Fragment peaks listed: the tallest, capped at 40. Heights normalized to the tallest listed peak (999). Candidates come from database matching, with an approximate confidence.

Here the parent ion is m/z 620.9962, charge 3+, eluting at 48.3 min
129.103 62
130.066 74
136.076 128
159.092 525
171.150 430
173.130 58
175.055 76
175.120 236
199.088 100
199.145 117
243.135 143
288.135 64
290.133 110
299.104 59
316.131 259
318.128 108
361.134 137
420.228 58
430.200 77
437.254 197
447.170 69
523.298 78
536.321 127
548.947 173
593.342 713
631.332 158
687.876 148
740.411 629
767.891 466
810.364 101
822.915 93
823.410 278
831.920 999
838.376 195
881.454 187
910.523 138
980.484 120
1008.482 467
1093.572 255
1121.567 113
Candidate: VVQC[+57.0215]ISELGIFGVYVR + a sodium ion in place of a proton (+21.982 Da) (site open)
Confidence: 90%
Fragment matches:
ion	m/z
immonium Y	136.076
a_2	171.150
y_1	175.120
b_2	199.145
y_3-17	420.228
y_3	437.254
y_4	536.321
y_5	593.342
y_11^2	631.332
y_12^2	687.876
y_6	740.411
y_13^2	767.891
y_14-18^2	822.915
y_14-17^2	823.410
y_14^2	831.920
b_7	838.376
y_15^2	881.454
y_8	910.523
a_9	980.484
b_9	1008.482
a_10	1093.572
b_10	1121.567

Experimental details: Sample from Homo sapiens. Experimental condition: material: lens fiber cells; extract: urea-insoluble fraction. The digest was prepared with trypsin. Precursors were fragmented using HCD; instrument: Q Exactive.